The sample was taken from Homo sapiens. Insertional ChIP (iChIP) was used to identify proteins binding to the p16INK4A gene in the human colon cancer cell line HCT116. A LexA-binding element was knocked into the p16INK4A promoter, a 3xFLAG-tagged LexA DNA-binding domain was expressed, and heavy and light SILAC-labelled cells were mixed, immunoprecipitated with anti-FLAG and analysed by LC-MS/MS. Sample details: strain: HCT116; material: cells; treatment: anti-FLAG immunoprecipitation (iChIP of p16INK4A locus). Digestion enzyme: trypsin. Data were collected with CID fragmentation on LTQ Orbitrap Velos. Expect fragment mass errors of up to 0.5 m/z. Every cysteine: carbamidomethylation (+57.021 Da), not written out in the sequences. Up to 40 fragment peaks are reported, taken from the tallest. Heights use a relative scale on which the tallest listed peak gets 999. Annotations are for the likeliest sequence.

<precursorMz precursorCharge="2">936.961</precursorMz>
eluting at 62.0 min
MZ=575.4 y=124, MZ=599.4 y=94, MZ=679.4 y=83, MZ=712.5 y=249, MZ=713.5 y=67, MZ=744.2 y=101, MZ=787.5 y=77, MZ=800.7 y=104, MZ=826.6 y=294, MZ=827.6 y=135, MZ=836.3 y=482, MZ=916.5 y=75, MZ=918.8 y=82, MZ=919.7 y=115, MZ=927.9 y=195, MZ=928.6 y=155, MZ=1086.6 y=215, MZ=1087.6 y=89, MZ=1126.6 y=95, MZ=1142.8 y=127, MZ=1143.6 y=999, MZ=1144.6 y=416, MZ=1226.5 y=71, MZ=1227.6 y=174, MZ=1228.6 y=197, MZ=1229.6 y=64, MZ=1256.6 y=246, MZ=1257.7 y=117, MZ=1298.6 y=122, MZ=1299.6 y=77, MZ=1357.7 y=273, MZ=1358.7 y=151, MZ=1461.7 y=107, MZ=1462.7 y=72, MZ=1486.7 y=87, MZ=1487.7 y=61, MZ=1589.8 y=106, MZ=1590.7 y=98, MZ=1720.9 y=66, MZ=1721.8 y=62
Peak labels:
y4	575.4
y6	826.6
y8	1086.6
y9	1143.6
y10	1256.6
y11	1357.7
y11++	679.4
y12	1486.7
y12++	744.2
y13++	800.7
y14++	836.3
b8	787.5
b12	1298.6
b13	1461.7
b14	1589.8
b15	1720.9
y9-NH3	1126.6
b6-H2O	599.4
b9-H2O	916.5
y5 or b7-H2O	712.5
parent-H2O++	927.9
y6 isotope	827.6
y8 isotope	1087.6
y9 isotope	1144.6
y10 isotope	1257.7
b12 isotope	1299.6
y11 isotope	1358.7
b13 isotope	1462.7
y12 isotope	1487.7
b14 isotope	1590.7
b15 isotope	1721.8
Plausible peptides:
#1 SDALETLGFLNHYQMK[Label:13C(6)] (prob. 0.99)
Molecular formula: C77[13C]6H127N21O26S
Calculated mass: 1871.9183 Da
Bonds covered: 12 of 15
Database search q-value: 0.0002
Protein: Heterogeneous nuclear ribonucleoprotein L (HNRNPL, P14866)